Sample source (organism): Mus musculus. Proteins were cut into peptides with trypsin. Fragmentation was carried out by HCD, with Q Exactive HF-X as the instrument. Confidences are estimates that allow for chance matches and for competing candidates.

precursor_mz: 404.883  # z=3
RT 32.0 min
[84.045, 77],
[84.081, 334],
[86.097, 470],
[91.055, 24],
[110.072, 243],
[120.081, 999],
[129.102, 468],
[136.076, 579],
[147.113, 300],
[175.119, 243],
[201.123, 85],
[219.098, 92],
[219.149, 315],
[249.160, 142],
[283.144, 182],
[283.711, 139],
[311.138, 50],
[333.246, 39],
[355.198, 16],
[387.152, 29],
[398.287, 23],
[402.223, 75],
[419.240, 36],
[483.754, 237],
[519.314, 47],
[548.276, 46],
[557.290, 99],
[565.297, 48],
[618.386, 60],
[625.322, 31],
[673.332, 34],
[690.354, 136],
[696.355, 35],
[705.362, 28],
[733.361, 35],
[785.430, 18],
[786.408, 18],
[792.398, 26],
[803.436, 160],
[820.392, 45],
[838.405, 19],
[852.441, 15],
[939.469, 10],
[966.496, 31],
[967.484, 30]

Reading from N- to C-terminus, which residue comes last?
Lysine, i.e. K.

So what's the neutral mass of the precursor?
Mass (neutral) 1211.627 Da, computed as (m/z − 1.00728) × 3.

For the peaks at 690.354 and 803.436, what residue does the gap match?
They sit 113.082 apart, and that matches leucine or isoleucine (L/I) (residue mass 113.084).

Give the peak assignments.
[(147.113, "y1+"), (690.354, "y6+"), (803.436, "y7+"), (402.223, "y7++"), (966.496, "y8+"), (483.754, "y8++"), (557.290, "y9++"), (129.102, "y1-H2O+"), (673.332, "y6-NH3+"), (785.430, "y7-H2O+"), (786.408, "y7-NH3+"), (219.149, "a2+"), (283.144, "int(FY-CO)"), (311.138, "int(FY)"), (84.081, "K-NH3 immonium"), (86.097, "L/I immonium"), (120.081, "F immonium"), (136.076, "Y immonium")]

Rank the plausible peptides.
{"VFYIDRNASK": "confident"}

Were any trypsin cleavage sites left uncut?
1 in total, after R6.